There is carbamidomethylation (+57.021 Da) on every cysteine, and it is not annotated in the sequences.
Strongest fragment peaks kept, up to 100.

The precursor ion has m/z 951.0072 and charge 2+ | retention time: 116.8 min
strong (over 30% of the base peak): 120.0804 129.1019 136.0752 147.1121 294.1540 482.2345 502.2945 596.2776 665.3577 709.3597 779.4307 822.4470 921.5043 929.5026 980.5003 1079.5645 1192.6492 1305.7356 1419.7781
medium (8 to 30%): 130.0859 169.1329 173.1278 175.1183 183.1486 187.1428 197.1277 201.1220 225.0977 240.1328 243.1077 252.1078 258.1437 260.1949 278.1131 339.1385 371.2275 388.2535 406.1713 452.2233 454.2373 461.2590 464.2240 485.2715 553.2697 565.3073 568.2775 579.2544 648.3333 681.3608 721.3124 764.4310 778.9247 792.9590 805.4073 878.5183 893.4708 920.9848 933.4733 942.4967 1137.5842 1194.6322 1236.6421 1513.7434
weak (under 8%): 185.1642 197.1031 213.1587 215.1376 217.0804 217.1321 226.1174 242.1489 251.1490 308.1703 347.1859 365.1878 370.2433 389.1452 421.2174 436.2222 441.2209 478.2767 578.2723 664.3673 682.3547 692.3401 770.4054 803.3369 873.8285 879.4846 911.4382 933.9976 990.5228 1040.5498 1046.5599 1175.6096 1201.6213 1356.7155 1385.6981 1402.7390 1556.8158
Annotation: 147.1121 = y_1 +K; 260.1949 = y_2 +L; 388.2535 = y_3 +Q; 502.2945 = y_4 +N; 665.3577 = y_5 +Y; 764.4310 = y_6 +V; 893.4708 = y_7 +E; 980.5003 = y_8 +S; 1079.5645 = y_9 +V; 1192.6492 = y_10 +L; 1305.7356 = y_11 +L; 1419.7781 = y_12 +N; 1556.8158 = y_13 +H; 778.9247 = y_13^2+; 258.1437 = b_2 +(carb)-TL; 482.2345 = b_4 +SH; 596.2776 = b_5 +N; 709.3597 = b_6 +L; 822.4470 = b_7 +L; 921.5043 = b_8 +V; 461.2590 = b_8^2+; 1137.5842 = b_10 +SE; 1236.6421 = b_11 +V; 1513.7434 = b_13 +YN; 129.1019 = y_1-H2O; 130.0859 = y_1-NH3; 370.2433 = y_3-H2O; 371.2275 = y_3-NH3; 485.2715 = y_4-NH3; 648.3333 = y_5-NH3; 1175.6096 = y_10-NH3; 1402.7390 = y_12-NH3; 770.4054 = y_13-NH3^2+; 240.1328 = b_2-H2O; 464.2240 = b_4-H2O; 578.2723 = b_5-H2O; 579.2544 = b_5-NH3; 692.3401 = b_6-NH3; 805.4073 = b_7-NH3; 990.5228 = b_9-H2O; 454.2373 = a_4; 568.2775 = a_5; 681.3608 = a_6; 942.4967 = precursor-NH3^2+; 173.1278 = int(LS-CO); 185.1642 = int(LV-CO); 197.1031 = int(SH-CO); 201.1220 = int(LS); 213.1587 = int(LV); 217.0804 = int(SE); 225.0977 = int(SH); 242.1489 = int(QL); 243.1077 = int(NQ); 252.1078 = int(HN); 278.1131 = int(YN); 339.1385 = int(SHN); 406.1713 = int(YNQ); 452.2233 = int(LSHN); 478.2767 = int(HNLL); 136.0752 = immonium Y
Sequences that fit:
- (carb)-TLSHNLLVSEVYNQLK - 0.99
Error: -2.9 ppm; Matched intensity: 75%; Bond coverage: 14 of 15; From protein: Cullin-4B (CUL4B, Q13620); Protein positions: 863-878; Observed mass: 1900.000 Da

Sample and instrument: Sample organism: Homo sapiens. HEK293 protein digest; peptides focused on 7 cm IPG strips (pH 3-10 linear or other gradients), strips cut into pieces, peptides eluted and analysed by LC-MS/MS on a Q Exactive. The digestion used trypsin. Precursors were fragmented using HCD.